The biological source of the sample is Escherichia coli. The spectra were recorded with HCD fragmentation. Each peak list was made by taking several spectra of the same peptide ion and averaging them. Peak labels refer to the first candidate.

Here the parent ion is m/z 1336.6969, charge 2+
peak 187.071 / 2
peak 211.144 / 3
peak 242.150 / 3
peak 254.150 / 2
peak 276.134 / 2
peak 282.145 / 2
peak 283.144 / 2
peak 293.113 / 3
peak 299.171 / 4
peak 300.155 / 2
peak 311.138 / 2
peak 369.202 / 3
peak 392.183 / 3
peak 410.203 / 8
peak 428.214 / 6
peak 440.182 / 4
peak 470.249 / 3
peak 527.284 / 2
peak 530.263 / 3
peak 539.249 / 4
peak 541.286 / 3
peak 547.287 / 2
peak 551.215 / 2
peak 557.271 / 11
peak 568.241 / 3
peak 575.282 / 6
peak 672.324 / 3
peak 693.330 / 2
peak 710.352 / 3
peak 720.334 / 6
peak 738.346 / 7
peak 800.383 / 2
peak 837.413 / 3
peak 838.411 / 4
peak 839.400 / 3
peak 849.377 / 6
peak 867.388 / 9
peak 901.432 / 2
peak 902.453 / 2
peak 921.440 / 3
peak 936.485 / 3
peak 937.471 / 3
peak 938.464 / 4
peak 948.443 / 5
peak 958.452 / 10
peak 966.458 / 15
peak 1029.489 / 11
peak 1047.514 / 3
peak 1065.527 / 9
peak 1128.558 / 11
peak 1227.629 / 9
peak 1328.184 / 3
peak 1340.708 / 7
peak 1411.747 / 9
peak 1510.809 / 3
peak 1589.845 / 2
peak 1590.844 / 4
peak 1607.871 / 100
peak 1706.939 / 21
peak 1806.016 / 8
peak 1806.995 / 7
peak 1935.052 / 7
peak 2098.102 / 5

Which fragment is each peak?
369.202 y3; 470.249 y4; 541.286 y5; 672.324 y6; 800.383 y7; 901.432 y8; 958.452 y9; 1029.489 y10; 1128.558 y11; 1227.629 y12; 1340.708 y13; 1411.747 y14; 1510.809 y15; 1607.871 y16; 1706.939 y17; 1806.016 y18; 1935.052 y19; 2098.102 y20; 187.071 b2; 300.155 b3; 428.214 b4; 575.282 b5; 738.346 b6; 867.388 b7; 966.458 b8; 1065.527 b9; 1589.845 y16-H2O; 1590.844 y16-NH3; 282.145 b3-H2O; 410.203 b4-H2O; 557.271 b5-H2O; 720.334 b6-H2O; 849.377 b7-H2O; 948.443 b8-H2O; 1047.514 b9-H2O; 547.287 a5; 710.352 a6; 839.400 a7; 938.464 a8; 1328.184 precursor-NH3++; 242.150 internal-LQ; 276.134 internal-QF; 283.144 internal-FY-CO; 293.113 internal-YE; 299.171 internal-GLQ; 311.138 internal-FY; 392.183 internal-YEV; 440.182 internal-FYE; 539.249 internal-FYEV; 568.241 internal-QFYE; 1806.995 y18 iso1

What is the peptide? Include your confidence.
#1 EGLQFYEVVPVALVVAGTQMATGHR [0.99]

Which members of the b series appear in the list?
b2, b3, b4, b5, b6, b7, b8 and b9.

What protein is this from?
Uncharacterized lipoprotein YdcL (ydcL, P64451), residues 134 to 158.

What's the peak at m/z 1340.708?
m/z: 1340.708 | Ion: y13 | Description: the last 13 residues (LVVAGTQMATGHR), charge 1+

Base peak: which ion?
m/z 1607.871 = y16; the last 16 residues (PVALVVAGTQMATGHR), charge 1+.